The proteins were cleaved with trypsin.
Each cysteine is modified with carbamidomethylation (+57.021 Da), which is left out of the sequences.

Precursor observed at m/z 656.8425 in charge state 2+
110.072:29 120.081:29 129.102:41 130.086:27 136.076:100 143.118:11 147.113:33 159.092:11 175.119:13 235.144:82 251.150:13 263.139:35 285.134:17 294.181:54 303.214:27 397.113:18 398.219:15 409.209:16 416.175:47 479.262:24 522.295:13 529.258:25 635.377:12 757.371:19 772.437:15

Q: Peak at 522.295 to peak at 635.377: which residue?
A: A gap of 113.082 fits leucine or isoleucine (L/I), residue mass 113.084.

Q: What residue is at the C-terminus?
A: K, that is, lysine.

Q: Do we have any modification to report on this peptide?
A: Yes. Modification list: deamidation on N8.

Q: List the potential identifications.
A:
1. YVMFHLIN(+0.98)FK, very high

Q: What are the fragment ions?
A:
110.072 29 imm H
120.081 29 imm F
129.102 41 y1-H2O
130.086 27 y1-NH3
136.076 100 imm Y
143.118 11 ?
147.113 33 y1
159.092 11 ?
175.119 13 ?
235.144 82 a2
251.150 13 int. HL
263.139 35 b2
285.134 17 int. FH
294.181 54 y2
303.214 27 ?
397.113 18 ?
398.219 15 int. FHL
409.209 16 y3
416.175 47 int. MFH
479.262 24 int. HLIN(+0.98)
522.295 13 y4
529.258 25 int. MFHL
635.377 12 y5
757.371 19 ?
772.437 15 y6

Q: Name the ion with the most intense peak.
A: At m/z 136.076 the ion is imm Y, which denotes the immonium ion of tyrosine.

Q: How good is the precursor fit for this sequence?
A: With a calculated m/z of 656.8416, the error comes to +1.4 ppm.

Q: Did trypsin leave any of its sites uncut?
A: It has none.